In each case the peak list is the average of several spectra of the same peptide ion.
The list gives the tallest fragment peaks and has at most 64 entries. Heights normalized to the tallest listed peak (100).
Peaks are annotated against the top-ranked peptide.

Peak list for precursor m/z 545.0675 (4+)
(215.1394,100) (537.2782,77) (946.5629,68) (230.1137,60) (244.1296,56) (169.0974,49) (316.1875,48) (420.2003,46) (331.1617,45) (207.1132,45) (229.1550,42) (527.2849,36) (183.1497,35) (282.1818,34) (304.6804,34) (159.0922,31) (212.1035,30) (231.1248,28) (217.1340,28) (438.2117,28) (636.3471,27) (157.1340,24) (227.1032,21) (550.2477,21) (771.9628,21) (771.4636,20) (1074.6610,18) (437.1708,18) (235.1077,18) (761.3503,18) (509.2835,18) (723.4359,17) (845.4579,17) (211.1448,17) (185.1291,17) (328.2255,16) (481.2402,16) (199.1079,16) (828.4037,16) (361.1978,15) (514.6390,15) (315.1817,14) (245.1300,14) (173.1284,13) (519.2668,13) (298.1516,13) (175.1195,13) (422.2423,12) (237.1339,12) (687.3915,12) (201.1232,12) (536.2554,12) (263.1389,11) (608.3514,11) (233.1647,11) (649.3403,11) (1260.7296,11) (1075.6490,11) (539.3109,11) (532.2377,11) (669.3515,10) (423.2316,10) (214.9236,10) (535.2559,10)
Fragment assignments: 946.5629 [y8+], 1074.6610 [y9+ +K], 1260.7296 [y10+ +W], 771.4636 [y13++ +PAL], 514.6390 [y13+++], 438.2117 [b4+], 537.2782 [b5+ +V], 636.3471 [b6+ +V], 245.1300 [b7+++ +P], 420.2003 [b4-H2O+], 519.2668 [b5-H2O+], 509.2835 [a5+], 608.3514 [a6+], 282.1818 [internal PAL], 159.0922 [imm W], 771.9628 [y13++ M+1], 1075.6490 [y9+ M+1]
Best match: DGKHVVPALWKPEIFSLIK - 0.90
Mods: none
Formula: C105H165N25O25
Monoisotopic mass: 2176.2408 Da
Share of listed intensity explained: 29%
Cleavages seen: 7 of 18

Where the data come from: The origin of the sample is Escherichia coli. The spectra were recorded with HCD fragmentation.